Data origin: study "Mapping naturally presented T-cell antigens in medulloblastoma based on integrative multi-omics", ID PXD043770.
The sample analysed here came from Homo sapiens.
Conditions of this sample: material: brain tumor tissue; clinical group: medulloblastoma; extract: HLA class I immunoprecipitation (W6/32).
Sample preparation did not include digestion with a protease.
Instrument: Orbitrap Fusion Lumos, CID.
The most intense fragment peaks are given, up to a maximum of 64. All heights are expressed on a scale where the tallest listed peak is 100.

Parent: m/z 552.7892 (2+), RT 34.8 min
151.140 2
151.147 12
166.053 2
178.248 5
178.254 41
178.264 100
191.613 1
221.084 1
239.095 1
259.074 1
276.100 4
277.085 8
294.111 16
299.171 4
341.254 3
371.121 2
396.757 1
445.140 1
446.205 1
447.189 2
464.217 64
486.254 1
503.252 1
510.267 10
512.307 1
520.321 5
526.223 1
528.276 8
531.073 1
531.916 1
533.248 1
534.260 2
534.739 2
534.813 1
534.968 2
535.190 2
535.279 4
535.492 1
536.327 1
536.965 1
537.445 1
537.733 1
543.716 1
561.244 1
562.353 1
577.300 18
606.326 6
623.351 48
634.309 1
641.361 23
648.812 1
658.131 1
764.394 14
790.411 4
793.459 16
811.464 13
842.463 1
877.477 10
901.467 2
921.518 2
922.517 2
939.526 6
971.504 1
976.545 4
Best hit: EGKNVIGLQM[Oxidation]
Conf.: high
PTMs: oxidation on M10 | Mass error: -0.6 ppm | Bonds covered: 5 of 9 | Protein match: Transgelin-2 (TAGLN2, P37802) | Precursor neutral mass: 1103.564 Da
Assigned peaks: y1 = 166.053; y2-H2O = 276.100; y2-NH3 = 277.085; y2 = 294.111; internal GLQ = 299.171; y4-H2O = 446.205; y4-NH3 = 447.189; y4 = 464.217; b5-H2O = 510.267; b5 = 528.276; y5 = 577.300; b6-H2O = 623.351; b6 = 641.361; y7 = 790.411; b8-H2O = 793.459; b8 = 811.464; b9-H2O = 921.518; b9-H2O isotope = 922.517; b9 = 939.526